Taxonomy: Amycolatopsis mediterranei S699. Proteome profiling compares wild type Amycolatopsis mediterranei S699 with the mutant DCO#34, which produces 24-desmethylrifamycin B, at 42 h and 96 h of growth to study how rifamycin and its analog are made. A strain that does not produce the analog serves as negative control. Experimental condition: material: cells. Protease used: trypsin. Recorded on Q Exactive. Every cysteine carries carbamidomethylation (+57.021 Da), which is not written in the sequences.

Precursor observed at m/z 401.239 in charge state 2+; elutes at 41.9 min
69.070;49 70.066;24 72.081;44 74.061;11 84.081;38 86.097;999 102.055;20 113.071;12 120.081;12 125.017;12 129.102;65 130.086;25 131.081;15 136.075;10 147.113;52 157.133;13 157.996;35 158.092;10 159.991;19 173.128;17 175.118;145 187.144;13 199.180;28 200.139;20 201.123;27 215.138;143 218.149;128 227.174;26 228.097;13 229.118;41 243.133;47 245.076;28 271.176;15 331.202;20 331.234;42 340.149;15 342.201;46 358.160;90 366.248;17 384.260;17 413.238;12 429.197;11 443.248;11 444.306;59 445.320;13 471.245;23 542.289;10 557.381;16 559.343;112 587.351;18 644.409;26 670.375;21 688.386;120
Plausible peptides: {"IEDLLAK": "99%"}
Modifications: none
Calculated mass: 800.4644 Da
Intensity explained: 76%
Bonds covered: 6 of 6
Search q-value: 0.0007
Observed mass: 800.463 Da
Stretches of unproven order: none
Ion assignments:
ion	m/z
y1	147.113
y2	218.149
y3	331.234
y5	559.343
y6	688.386
b2	243.133
b3	358.160
b4	471.245
y1-H2O	129.102
y1-NH3	130.086
y2-H2O	200.139
y2-NH3	201.123
y6-H2O	670.375
b3-H2O	340.149
a2	215.138
a4	443.248
LL-CO internal	199.180
LL internal	227.174
DL internal	229.118
ED internal	245.076
DLL internal	342.201
DLLA internal	413.238
imm(K-NH3)	84.081
imm(L/I)	86.097
imm(E)	102.055